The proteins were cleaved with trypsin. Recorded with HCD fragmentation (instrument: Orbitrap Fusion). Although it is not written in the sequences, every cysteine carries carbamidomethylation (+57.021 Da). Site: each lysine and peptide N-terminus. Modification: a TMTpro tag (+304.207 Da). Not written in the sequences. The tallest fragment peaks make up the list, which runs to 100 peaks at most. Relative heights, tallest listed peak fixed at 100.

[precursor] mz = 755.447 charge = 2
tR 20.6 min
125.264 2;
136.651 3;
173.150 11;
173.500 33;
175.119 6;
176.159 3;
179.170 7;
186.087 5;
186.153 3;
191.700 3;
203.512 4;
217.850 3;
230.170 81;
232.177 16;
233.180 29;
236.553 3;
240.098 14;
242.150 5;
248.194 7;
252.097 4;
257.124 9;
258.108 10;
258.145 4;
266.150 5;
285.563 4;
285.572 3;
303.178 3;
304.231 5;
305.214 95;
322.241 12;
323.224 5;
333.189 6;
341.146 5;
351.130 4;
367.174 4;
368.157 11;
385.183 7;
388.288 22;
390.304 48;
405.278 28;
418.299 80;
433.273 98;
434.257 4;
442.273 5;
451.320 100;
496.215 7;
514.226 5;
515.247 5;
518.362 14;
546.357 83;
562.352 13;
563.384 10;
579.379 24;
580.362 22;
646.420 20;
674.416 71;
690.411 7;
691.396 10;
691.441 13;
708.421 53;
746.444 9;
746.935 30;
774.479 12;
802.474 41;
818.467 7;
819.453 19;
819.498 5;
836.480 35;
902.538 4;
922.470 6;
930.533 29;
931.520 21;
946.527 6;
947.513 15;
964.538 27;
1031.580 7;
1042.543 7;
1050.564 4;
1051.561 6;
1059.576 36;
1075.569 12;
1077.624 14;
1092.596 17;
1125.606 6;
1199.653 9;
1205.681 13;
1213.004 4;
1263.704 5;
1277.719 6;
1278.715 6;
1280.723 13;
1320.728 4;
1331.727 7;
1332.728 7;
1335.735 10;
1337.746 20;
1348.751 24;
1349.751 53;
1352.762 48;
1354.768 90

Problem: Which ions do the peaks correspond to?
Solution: int(QE-H2O) 240.098; int(QQ) 257.124; int(QE) 258.108; whole tag 305.214; int(QQQ) 385.183; a1 390.304; b1 418.299; y1 451.320; int(QQQE) 514.226; a2 518.362; b2 546.357; y2-NH3 562.352; y2 579.379; a3 646.420; b3 674.416; y3-H2O 690.411; y3-NH3 691.396; y3 708.421; p-H2O^2+ 746.444; p-NH3^2+ 746.935; a4 774.479; b4 802.474; y4-H2O 818.467; y4-NH3 819.453; y4 836.480; b5 931.520; y5-H2O 946.527; y5-NH3 947.513; y5 964.538; a6 1031.580; b6-NH3 1042.543; b6 1059.576; y6-NH3 1075.569; y6 1092.596

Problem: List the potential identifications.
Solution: IQQQEQK
Match confidence: 0.99
Also possible: n/a